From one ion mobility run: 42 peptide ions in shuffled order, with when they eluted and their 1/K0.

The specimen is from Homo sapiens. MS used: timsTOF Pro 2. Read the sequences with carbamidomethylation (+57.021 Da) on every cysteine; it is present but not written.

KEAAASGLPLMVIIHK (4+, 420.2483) RT 36.1 min; 1/K0 = 0.737
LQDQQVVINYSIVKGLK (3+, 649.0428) RT 35.8 min; 1/K0 = 0.901
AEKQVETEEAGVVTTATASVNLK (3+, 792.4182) RT 31.5 min; 1/K0 = 1.037
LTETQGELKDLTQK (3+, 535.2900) RT 25.6 min; 1/K0 = 0.803
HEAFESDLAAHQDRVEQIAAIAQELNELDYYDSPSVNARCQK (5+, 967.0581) RT 42.9 min; 1/K0 = 1.010
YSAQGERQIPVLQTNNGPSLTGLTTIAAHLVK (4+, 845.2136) RT 44.5 min; 1/K0 = 1.024
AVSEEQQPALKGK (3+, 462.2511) RT 16.5 min; 1/K0 = 0.710
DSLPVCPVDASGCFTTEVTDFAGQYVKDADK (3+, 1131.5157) RT 47.6 min; 1/K0 = 1.065
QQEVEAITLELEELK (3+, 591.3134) RT 44.4 min; 1/K0 = 0.852
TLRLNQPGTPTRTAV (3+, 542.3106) RT 24.8 min; 1/K0 = 0.746
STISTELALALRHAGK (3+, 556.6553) RT 35.0 min; 1/K0 = 0.805
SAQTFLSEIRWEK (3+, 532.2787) RT 37.6 min; 1/K0 = 0.762
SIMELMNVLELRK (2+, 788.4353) RT 45.6 min; 1/K0 = 1.037
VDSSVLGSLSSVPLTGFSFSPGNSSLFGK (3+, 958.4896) RT 52.2 min; 1/K0 = 1.006
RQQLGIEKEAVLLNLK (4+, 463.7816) RT 32.9 min; 1/K0 = 0.736
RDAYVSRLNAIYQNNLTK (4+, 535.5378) RT 30.1 min; 1/K0 = 0.773
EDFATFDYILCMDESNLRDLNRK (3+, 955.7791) RT 45.1 min; 1/K0 = 1.067
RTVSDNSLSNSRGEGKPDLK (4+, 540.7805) RT 17.2 min; 1/K0 = 0.816
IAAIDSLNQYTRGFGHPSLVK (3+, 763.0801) RT 36.6 min; 1/K0 = 0.965
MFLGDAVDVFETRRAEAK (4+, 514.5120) RT 37.6 min; 1/K0 = 0.756
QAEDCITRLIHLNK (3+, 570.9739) RT 33.1 min; 1/K0 = 0.803
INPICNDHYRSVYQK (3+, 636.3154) RT 22.9 min; 1/K0 = 0.837
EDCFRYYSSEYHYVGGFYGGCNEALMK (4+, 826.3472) RT 36.3 min; 1/K0 = 0.995
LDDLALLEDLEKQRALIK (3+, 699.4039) RT 42.6 min; 1/K0 = 0.916
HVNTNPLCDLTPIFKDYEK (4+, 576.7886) RT 39.7 min; 1/K0 = 0.858
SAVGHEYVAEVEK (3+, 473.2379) RT 22.3 min; 1/K0 = 0.778
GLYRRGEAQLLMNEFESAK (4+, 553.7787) RT 34.8 min; 1/K0 = 0.818
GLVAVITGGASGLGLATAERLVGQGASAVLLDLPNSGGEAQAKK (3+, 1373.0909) RT 54.4 min; 1/K0 = 1.265
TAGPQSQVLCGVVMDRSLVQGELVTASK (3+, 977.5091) RT 40.0 min; 1/K0 = 1.090
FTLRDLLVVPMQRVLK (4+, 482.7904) RT 46.8 min; 1/K0 = 0.783
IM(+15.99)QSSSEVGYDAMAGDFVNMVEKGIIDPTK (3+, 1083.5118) RT 50.9 min; 1/K0 = 1.166
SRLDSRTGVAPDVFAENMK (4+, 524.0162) RT 29.4 min; 1/K0 = 0.831
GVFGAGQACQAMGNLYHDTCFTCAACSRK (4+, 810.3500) RT 35.8 min; 1/K0 = 1.005
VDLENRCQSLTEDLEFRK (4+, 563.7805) RT 31.4 min; 1/K0 = 0.805
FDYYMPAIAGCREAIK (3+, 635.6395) RT 35.4 min; 1/K0 = 0.897
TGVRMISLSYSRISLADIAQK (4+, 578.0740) RT 37.5 min; 1/K0 = 0.827
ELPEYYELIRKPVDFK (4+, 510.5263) RT 37.0 min; 1/K0 = 0.772
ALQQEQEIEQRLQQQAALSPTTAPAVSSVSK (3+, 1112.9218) RT 36.0 min; 1/K0 = 1.073
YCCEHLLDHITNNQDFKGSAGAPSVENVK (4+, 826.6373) RT 30.5 min; 1/K0 = 1.019
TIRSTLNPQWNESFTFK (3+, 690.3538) RT 35.9 min; 1/K0 = 0.853
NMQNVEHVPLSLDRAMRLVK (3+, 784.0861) RT 34.7 min; 1/K0 = 0.993
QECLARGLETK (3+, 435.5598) RT 21.0 min; 1/K0 = 0.724